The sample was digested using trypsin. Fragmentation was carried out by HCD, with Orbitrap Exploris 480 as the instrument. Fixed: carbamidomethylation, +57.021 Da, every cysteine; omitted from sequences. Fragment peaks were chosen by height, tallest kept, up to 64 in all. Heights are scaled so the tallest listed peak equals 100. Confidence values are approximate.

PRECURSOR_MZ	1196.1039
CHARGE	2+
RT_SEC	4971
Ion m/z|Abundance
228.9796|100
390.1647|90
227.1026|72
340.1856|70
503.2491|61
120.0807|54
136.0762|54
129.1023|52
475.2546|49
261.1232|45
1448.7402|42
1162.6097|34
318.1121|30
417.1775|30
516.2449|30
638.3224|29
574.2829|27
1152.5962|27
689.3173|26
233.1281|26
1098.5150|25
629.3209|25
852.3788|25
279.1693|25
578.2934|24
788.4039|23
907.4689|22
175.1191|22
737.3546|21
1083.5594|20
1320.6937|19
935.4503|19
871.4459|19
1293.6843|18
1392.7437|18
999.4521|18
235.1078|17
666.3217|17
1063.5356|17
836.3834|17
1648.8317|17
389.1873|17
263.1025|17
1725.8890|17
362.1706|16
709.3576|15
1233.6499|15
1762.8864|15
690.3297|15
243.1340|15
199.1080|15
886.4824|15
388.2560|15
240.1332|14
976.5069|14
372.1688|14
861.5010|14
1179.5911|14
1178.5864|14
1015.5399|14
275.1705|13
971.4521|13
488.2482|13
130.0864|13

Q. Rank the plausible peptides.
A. YPELYADFVVSSLKELEEFL (0.99)

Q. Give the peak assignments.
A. 279.1693 y2 +FL | 907.4689 y7 | 1293.6843 y11 | 1392.7437 y12 +V | 1725.8890 y15 +ADF | 261.1232 b2 +YP | 390.1647 b3 +E | 503.2491 b4 +L | 666.3217 b5 +Y | 737.3546 b6 +A | 852.3788 b7 +D | 999.4521 b8 +F | 1098.5150 b9 +V | 871.4459 b15++ | 1179.5911 b10-H2O | 233.1281 a2 | 362.1706 a3 | 475.2546 a4 | 638.3224 a5 | 709.3576 a6 | 971.4521 a8 | 340.1856 internal PEL | 574.2829 internal PELYA | 689.3173 internal PELYAD | 120.0807 immonium F | 136.0762 immonium Y

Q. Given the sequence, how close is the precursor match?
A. Compared with the calculated m/z (1196.1039), the error amounts to 0.0 ppm.

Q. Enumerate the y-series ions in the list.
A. y2, y7, y11, y12 and y15.

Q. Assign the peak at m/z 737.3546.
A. Identity of m/z 737.3546: b6 - the first 6 residues (YPELYA), charge 1+.

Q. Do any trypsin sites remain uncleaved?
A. Count: 1. Location: after K14.